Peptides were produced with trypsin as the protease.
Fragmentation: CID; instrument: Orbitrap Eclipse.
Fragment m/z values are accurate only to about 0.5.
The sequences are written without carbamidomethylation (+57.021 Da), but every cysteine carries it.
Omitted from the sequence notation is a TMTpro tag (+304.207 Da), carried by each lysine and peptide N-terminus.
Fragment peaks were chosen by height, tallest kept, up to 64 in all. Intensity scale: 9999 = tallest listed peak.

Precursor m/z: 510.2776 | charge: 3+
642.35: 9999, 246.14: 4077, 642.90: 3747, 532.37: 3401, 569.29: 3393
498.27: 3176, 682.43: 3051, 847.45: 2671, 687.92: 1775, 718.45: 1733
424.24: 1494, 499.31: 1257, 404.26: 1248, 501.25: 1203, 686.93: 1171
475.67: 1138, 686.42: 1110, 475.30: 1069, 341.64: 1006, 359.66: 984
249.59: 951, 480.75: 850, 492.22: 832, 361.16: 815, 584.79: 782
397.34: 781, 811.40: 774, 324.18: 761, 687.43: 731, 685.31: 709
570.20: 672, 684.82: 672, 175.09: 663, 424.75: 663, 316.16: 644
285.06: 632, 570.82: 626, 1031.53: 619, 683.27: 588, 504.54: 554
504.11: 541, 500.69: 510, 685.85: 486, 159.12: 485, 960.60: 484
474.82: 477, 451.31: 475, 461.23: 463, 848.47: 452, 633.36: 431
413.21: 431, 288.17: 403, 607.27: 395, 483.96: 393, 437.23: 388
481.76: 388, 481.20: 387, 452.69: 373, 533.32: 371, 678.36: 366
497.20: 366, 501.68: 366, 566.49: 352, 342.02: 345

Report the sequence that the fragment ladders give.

For precursor m/z 510.2776 and charge 3+: neutral mass 1527.811 Da.

y series, read from the C-terminus, beginning at water plus a proton (19.018):
y1 175.09: +156.07 = R
y2 246.14: +71.05 = A
y3 361.16: +115.02 = D
y4 498.27: +137.11 = H
y5 569.29: +71.02 = A
y6 682.43: +113.14 = L/I
y7 811.40: +128.97 = E
What is left from the last y ion to MH+: 717.42 = a gap, left open

Stepping through the b ions from the N-terminus, beginning from a proton (1.007):
b1 404.26: +403.25 = V with the terminal +304.21
b2 532.37: +128.11 = Q
b3 718.45: +186.08 = W
b4 847.45: +129.00 = E
b5 960.60: +113.15 = L/I
b6 1031.53: +70.93 = A

The peptide that matches is VQWELAHDAR, with a calculated mass of 1527.812 Da. The ladders do not distinguish L from I.

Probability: 0.99
Assignments: 159.12 (immonium W); 175.09 (y1); 246.14 (y2); 249.59 (y4++); 285.06 (y5++); 341.64 (y6++); 361.16 (y3); 404.26 (b1); 424.24 (b4++); 480.75 (b5++); 498.27 (y4); 532.37 (b2); 533.32 (b2 13C); 569.29 (y5); 570.20 (y5 13C); 584.79 (b7++); 642.35 (b8++); 682.43 (y6); 683.27 (y6 13C); 718.45 (b3); 811.40 (y7); 847.45 (b4); 848.47 (b4 13C); 960.60 (b5); 1031.53 (b6)